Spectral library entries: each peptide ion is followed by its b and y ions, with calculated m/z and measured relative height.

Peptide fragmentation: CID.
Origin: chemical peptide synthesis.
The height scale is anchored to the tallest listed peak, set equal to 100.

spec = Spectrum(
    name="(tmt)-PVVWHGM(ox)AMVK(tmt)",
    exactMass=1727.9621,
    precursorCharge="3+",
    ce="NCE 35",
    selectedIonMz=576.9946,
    ms2=[(376.2757, 85, "y(1)+"), (412.7322, 2, "y(5)++"), (424.7527, 59, "b(5)++"), (426.2914, 11, "b(2)+"), (441.2430, 3, "y(6)++"), (453.2634, 93, "b(6)++"), (475.3441, 87, "y(2)+"), (509.7724, 24, "y(7)++"), (525.3598, 42, "b(3)+"), (526.7811, 87, "b(7)++"), (562.2996, 96, "b(8)++"), (602.8121, 9, "y(8)++"), (606.3846, 65, "y(3)+"), (627.8199, 44, "b(9)++"), (652.3463, 6, "y(9)++"), (677.4218, 100, "y(4)+"), (701.8805, 3, "y(10)++"), (711.4391, 52, "b(4)+"), (824.4572, 15, "y(5)+"), (848.4980, 29, "b(5)+"), (881.4786, 38, "y(6)+"), (905.5195, 3, "b(6)+"), (1018.5375, 2, "y(7)+")]
)

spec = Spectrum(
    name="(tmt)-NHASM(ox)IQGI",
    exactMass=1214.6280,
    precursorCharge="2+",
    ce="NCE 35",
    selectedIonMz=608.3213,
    ms2=[(317.1819, 6, "y(3)+"), (320.1742, 2, "b(4)++"), (344.2131, 2, "b(1)+"), (393.6919, 15, "b(5)++"), (430.2660, 3, "y(4)+"), (436.7184, 13, "y(8)++"), (450.2340, 29, "b(6)++"), (481.2720, 5, "b(2)+"), (514.2632, 100, "b(7)++"), (542.7740, 68, "b(8)++"), (552.3091, 20, "b(3)+"), (577.3014, 13, "y(5)+"), (639.3412, 5, "b(4)+"), (664.3334, 3, "y(6)+"), (735.3705, 2, "y(7)+"), (786.3766, 8, "b(5)+"), (872.4294, 2, "y(8)+"), (899.4606, 27, "b(6)+")]
)

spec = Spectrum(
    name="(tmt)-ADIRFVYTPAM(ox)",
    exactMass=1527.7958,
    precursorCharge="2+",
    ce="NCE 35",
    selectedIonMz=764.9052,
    ms2=[(237.0903, 3, "y(2)+"), (301.2073, 8, "b(1)+"), (334.1431, 21, "y(3)+"), (416.2343, 100, "b(2)+"), (435.1908, 6, "y(4)+"), (466.2818, 8, "b(6)++"), (500.7497, 1, "y(8)++"), (529.3184, 4, "b(3)+"), (547.8134, 15, "b(7)++"), (557.2917, 2, "y(9)++"), (598.2542, 26, "y(5)+"), (614.8052, 4, "y(10)++"), (646.8636, 9, "b(9)++"), (682.3822, 48, "b(10)++"), (685.4194, 12, "b(4)+"), (697.3225, 8, "y(6)+"), (832.4879, 5, "b(5)+"), (844.3909, 2, "y(7)+"), (931.5563, 16, "b(6)+"), (1000.4921, 6, "y(8)+"), (1094.6196, 17, "b(7)+"), (1113.5762, 53, "y(9)+"), (1195.6672, 41, "b(8)+"), (1228.6030, 4, "y(10)+"), (1363.7572, 5, "b(10)+")]
)

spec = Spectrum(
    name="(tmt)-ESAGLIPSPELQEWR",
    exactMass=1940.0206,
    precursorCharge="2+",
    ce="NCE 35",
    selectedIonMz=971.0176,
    ms2=[(359.2128, 6, "b(1)+"), (361.1983, 7, "y(2)+"), (446.2448, 6, "b(2)+"), (490.2408, 2, "y(3)+"), (517.2819, 7, "b(3)+"), (574.3034, 22, "b(4)+"), (618.2994, 1, "y(4)+"), (687.3875, 65, "b(5)+"), (731.3835, 11, "y(5)+"), (800.4716, 76, "b(6)+"), (897.5243, 2, "b(7)+"), (957.4789, 6, "y(7)+"), (984.5563, 3, "b(8)+"), (1044.5109, 3, "y(8)+"), (1081.6091, 1, "b(9)+"), (1141.5636, 100, "y(9)+"), (1210.6517, 4, "b(10)+"), (1254.6477, 18, "y(10)+"), (1323.7357, 2, "b(11)+"), (1367.7318, 3, "y(11)+"), (1424.7533, 10, "y(12)+"), (1451.7943, 1, "b(12)+"), (1495.7904, 4, "y(13)+"), (1580.8369, 6, "b(13)+"), (1582.8224, 9, "y(14)+"), (1766.9163, 2, "b(14)+")]
)

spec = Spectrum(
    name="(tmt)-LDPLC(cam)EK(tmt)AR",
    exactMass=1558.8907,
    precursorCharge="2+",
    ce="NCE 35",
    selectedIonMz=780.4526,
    ms2=[(343.2543, 5, "b(1)+"), (458.2812, 62, "b(2)+"), (551.8157, 100, "y(7)++"), (603.4139, 5, "y(3)+"), (609.3291, 3, "y(8)++"), (668.4180, 2, "b(4)+"), (693.3968, 3, "b(8)++"), (732.4565, 4, "y(4)+"), (828.4487, 1, "b(5)+"), (892.4872, 3, "y(5)+"), (957.4913, 4, "b(6)+"), (1102.6240, 79, "y(7)+"), (1217.6510, 6, "y(8)+"), (1385.7863, 4, "b(8)+")]
)

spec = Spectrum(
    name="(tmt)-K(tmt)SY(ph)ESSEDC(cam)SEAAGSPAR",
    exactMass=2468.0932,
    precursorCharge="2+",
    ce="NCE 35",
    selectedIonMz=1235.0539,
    ms2=[(423.2092, 2, "y(9)++"), (430.2408, 7, "y(4)+"), (487.2623, 9, "y(5)+"), (503.2245, 1, "y(10)++"), (558.2994, 9, "y(6)+"), (560.7380, 2, "y(11)++"), (587.4281, 29, "b(1)+"), (629.3365, 21, "y(7)+"), (674.4601, 5, "b(2)+"), (758.3792, 8, "y(8)+"), (776.8126, 3, "y(15)++"), (812.8519, 1, "b(9)++"), (845.4112, 11, "y(9)+"), (898.3275, 1, "y(16)++"), (920.8893, 2, "b(11)++"), (941.8435, 1, "y(17)++"), (956.4078, 4, "b(12)++"), (991.9264, 5, "b(13)++"), (1005.4418, 100, "y(10)+"), (1020.4371, 2, "b(14)++"), (1046.5323, 20, "b(4)+"), (1112.4795, 3, "b(16)++"), (1120.4688, 29, "y(11)+"), (1133.5645, 5, "b(5)+"), (1147.9980, 8, "b(17)++"), (1220.5964, 6, "b(6)+"), (1336.5433, 9, "y(13)+"), (1349.6390, 12, "b(7)+"), (1423.5754, 14, "y(14)+"), (1464.6660, 64, "b(8)+"), (1552.6180, 3, "y(15)+"), (1624.6967, 2, "b(9)+"), (1840.7712, 11, "b(11)+"), (1882.6797, 10, "y(17)+"), (1911.8083, 3, "b(12)+"), (1982.8455, 3, "b(13)+")]
)